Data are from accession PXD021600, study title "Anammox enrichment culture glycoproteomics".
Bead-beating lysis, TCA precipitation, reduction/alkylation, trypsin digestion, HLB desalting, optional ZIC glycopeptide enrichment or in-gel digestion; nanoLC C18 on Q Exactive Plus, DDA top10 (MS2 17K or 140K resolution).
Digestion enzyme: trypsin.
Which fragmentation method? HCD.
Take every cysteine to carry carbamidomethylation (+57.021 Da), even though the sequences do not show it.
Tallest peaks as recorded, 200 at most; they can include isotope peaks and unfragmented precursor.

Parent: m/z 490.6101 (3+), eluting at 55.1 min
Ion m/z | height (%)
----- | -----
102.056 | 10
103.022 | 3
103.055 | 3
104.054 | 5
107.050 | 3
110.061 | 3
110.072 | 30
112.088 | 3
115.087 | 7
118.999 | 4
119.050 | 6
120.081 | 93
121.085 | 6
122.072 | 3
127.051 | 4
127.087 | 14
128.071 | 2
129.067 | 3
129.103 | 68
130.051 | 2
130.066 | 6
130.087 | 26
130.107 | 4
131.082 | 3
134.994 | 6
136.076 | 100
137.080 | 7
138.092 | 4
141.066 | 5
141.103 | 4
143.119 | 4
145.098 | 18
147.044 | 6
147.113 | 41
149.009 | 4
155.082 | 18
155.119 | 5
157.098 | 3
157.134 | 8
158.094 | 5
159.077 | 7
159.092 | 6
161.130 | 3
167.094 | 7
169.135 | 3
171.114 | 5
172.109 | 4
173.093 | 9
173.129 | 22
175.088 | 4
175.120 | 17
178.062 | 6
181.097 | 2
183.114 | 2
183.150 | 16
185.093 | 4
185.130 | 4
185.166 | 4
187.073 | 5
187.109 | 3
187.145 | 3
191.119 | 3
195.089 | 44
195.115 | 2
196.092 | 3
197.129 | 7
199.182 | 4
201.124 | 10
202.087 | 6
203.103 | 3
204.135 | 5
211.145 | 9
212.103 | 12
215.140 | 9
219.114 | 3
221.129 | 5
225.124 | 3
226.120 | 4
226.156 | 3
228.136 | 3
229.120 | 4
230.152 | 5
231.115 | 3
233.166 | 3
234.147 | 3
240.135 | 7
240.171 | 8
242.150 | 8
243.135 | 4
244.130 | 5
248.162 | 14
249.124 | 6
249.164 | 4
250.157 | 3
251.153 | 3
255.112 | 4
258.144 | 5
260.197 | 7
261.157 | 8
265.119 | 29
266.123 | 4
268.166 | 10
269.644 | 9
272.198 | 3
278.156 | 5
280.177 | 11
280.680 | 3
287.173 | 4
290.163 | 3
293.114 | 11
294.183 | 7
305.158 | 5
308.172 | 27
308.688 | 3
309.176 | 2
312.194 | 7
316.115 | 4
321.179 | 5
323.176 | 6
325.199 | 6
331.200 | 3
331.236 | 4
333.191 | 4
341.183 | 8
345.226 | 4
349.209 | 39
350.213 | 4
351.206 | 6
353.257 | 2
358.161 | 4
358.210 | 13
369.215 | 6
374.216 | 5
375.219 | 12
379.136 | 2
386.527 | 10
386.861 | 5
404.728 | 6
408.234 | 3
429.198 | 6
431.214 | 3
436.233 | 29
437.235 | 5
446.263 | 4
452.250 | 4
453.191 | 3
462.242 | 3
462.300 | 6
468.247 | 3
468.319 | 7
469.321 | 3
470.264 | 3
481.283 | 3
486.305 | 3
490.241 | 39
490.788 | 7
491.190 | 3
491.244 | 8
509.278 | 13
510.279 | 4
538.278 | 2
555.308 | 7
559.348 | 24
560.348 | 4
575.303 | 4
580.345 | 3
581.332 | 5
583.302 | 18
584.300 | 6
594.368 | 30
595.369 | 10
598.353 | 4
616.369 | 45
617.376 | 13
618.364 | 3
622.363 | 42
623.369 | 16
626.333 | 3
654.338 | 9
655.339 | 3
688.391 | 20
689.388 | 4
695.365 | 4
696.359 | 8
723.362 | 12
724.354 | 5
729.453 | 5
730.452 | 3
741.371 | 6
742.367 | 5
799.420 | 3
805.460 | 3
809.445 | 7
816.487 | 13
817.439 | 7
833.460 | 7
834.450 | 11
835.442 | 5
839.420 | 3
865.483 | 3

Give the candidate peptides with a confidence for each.
GHIQFASIGPITTK (confidence 99%)

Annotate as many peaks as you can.
H immonium = 110.072, F immonium = 120.081, F immonium M+1 = 121.085, y1-H2O = 129.103, y1-NH3 = 130.087, y1 = 147.113, a2 = 167.094, b2 = 195.089, b2 M+1 = 196.092, y2-H2O = 230.152, int(SIG-H2O) = 240.135, y2 = 248.162, y2 M+1 = 249.164, int(SIG) = 258.144, int(IGP) = 268.166, y5++ = 280.177, y5++ M+1 = 280.680, b3-H2O = 290.163, int(PIT-H2O) = 294.183, b3 = 308.172, y6++ = 308.688, b3 M+1 = 309.176, int(PIT) = 312.194, y3-H2O = 331.200, y3 = 349.209, y3 M+1 = 350.213, int(GPIT) = 369.215, a4 = 408.234, b4 = 436.233, b4 M+1 = 437.235, a5 = 555.308, y5 = 559.348, y5 M+1 = 560.348, b5 = 583.302, b5 M+1 = 584.300, y6-H2O = 598.353, y6 = 616.369, y6 M+1 = 617.376, b6 = 654.338, b6 M+1 = 655.339, b7-H2O = 723.362, y7 = 729.453, y7 M+1 = 730.452, b7 = 741.371, y8 = 816.487

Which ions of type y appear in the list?
y1, y2, y3, y5, y6, y7 and y8.